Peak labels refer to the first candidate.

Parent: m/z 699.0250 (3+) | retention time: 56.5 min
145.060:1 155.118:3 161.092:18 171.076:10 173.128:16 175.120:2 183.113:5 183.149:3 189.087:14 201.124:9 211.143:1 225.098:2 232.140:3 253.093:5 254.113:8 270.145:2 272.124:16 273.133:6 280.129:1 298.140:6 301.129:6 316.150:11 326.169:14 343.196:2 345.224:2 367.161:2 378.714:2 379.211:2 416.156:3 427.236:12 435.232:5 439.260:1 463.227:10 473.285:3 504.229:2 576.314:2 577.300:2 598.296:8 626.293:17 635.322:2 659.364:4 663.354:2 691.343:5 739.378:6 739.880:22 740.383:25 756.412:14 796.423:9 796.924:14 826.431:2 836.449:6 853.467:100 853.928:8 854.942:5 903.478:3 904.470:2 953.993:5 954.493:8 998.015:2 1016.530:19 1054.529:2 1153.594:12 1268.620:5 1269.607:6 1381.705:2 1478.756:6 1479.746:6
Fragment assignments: 175.120 y(1) +R | 232.140 y(2) +G | 345.224 y(3) +I | 473.285 y(4) +Q | 659.364 y(5) +W | 756.412 y(6) +P | 378.714 y(6) 2+ | 853.467 y(7) +P | 427.236 y(7) 2+ | 1016.530 y(8) +Y | 1153.594 y(9) +H | 577.300 y(9) 2+ | 1268.620 y(10) +D | 1381.705 y(11) +I | 691.343 y(11) 2+ | 1478.756 y(12) +P | 739.880 y(12) 2+ | 796.423 y(13) 2+ +L | 853.928 y(14) 2+ +D | 903.478 y(15) 2+ +V | 953.993 y(16) 2+ +T | 189.087 b(2) +TS | 504.229 b(5) +TVD | 739.378 y(6)-NH3 | 836.449 y(7)-NH3 | 626.293 y(10)-NH3 2+ | 171.076 b(2)-H2O | 272.124 b(3)-H2O | 161.092 a(2) | 173.128 int(TV-CO) | 183.113 int(TV-H2O) | 183.149 int(LP-CO) | 201.124 int(TV) | 211.143 int(LP) | 225.098 int(DH-CO) | 253.093 int(DH) | 273.133 int(HY-CO) | 298.140 int(TVD-H2O) | 301.129 int(HY) | 316.150 int(TVD) | 326.169 int(DLP) | 416.156 int(DHY) | 463.227 int(PIDH) | 740.383 y(12) 2+ iso1 | 796.924 y(13) 2+ iso1 | 954.493 y(16) 2+ iso1
Proposed peptides:
  TSTVDLPIDHYPPWQIGR (99%)
Molecular formula: C96H143N25O28; Error: -0.1 ppm; Matched intensity: 88%; Bond coverage: 16 of 17; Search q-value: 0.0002; Precursor neutral mass: 2094.053 Da; Stretches of unproven order: T1-S2

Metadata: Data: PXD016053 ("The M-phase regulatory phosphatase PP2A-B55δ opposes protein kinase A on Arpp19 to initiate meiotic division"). Origin (species): Xenopus laevis. The study asks which phosphatase dephosphorylates Arpp19 at serine 109 to release Xenopus oocytes from prophase arrest in response to progesterone, and identifies PP2A-B55δ. Proteomic analysis by LC-MS/MS was used in support of this work. The digestion used trypsin. The mass spectrometer was Q Exactive Plus.